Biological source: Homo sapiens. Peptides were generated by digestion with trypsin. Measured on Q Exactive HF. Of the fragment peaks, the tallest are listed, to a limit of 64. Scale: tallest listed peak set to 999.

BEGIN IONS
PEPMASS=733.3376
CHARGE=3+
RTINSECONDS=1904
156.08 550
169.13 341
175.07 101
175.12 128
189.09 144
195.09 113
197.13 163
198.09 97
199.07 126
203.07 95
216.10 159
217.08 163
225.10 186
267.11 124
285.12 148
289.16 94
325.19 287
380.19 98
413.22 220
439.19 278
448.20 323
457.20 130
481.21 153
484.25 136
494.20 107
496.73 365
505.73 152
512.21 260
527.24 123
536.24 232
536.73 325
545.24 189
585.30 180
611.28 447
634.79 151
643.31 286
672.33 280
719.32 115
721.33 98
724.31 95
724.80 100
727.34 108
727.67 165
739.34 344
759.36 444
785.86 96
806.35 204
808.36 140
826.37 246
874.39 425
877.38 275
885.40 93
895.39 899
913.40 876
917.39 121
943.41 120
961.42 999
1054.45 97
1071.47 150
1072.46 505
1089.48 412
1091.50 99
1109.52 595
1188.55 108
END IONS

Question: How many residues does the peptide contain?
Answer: Residues: 21.

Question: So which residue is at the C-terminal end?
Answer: It is histidine (H).

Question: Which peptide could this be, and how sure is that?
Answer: DTASHVQSSPVQSDSSTAKEH, probability 99%

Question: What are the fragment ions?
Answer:
y1	156.08
internal-PV-CO	169.13
internal-SS	175.07
a2	189.09
internal-PV	197.13
internal-QS-H2O	198.09
b2-H2O	199.07
internal-SD	203.07
internal-QS	216.10
b2	217.08
internal-SH	225.10
y2-H2O	267.11
y2	285.12
internal-PVQ	325.19
y7++	380.19
y3	413.22
b9-H2O++	448.20
b9++	457.20
y9++	481.21
b5-H2O	494.20
b10-H2O++	496.73
b10++	505.73
b5	512.21
internal-PVQSD	527.24
y10-H2O++	536.24
y10-NH3++	536.73
y10++	545.24
y5	585.30
b6	611.28
y12-NH3++	634.79
y12++	643.31
y6	672.33
b7-H2O	721.33
precursor-H2O+++	727.34
precursor-NH3+++	727.67
b7	739.34
y7	759.36
y15-NH3++	785.86
b8-H2O	808.36
b8	826.37
y8	874.39
a9	885.40
b9-H2O	895.39
b9	913.40
y9-H2O	943.41
y9	961.42
y10-H2O	1071.47
y10-NH3	1072.46
y10	1089.48
b11	1109.52
y11	1188.55

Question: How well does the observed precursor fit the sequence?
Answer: Calculation gives m/z 733.3367, hence an error of +1.2 ppm.

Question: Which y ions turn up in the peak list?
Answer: y1, y2, y3, y5, y6, y7, y8, y9, y10, y11 and y12.

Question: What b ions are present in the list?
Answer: b2, b5, b6, b7, b8, b9, b10 and b11.

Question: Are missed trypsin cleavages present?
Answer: The chain stayed uncut after K19, which makes 1.